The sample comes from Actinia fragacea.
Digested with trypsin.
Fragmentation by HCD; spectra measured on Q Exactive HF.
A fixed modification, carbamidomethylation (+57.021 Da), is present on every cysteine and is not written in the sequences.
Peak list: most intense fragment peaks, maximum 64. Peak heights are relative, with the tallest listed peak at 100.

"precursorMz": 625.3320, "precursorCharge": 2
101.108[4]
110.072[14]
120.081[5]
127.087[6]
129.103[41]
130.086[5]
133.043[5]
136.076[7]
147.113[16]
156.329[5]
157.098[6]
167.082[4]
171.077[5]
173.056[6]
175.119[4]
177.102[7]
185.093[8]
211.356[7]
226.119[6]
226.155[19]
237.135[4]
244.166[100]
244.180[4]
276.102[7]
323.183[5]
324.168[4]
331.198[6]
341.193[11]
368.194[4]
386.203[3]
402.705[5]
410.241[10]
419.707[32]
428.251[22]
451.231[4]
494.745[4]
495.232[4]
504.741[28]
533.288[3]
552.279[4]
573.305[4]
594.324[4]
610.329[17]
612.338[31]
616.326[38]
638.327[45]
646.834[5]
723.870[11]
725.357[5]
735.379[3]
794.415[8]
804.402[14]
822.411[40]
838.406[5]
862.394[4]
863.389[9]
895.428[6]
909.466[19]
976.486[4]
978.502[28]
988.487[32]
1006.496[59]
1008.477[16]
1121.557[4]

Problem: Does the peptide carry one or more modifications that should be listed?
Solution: No modifications to list.

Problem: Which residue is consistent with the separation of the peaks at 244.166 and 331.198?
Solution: Difference 87.032, in line with serine (S) (residue mass 87.032).

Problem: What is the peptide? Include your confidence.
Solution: SPRPAEPSPSPK (prob. 0.99)

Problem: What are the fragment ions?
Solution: 101.11 is imm(K) | 129.10 is y1-18 | 130.09 is y1-17 | 147.11 is y1 | 157.10 is a2 | 167.08 is b2-18 | 185.09 is b2 | 226.16 is y2-18 | 244.17 is y2 | 323.18 is b3-18 | 324.17 is b3-17 | 331.20 is y3 | 341.19 is b3 | 368.19 is b7(2+) | 402.71 is b8-18(2+) | 410.24 is y4-18 | 428.25 is y4 | 451.23 is b9-18(2+) | 494.75 is b10-18(2+) | 533.29 is y10(2+) | 552.28 is b11(2+) | 573.31 is y11-17(2+) | 594.32 is y6-18 | 610.33 is a6 | 612.34 is y6 | 616.33 is precursor-18(2+) | 638.33 is b6 | 735.38 is b7 | 794.42 is a8 | 804.40 is b8-18 | 822.41 is b8 | 909.47 is y9 | 978.50 is a10 | 988.49 is b10-18 | 1006.50 is b10

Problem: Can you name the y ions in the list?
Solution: y1, y2, y3, y4, y6, y9 and y10.

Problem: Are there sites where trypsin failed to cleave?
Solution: Missed cleavages: none.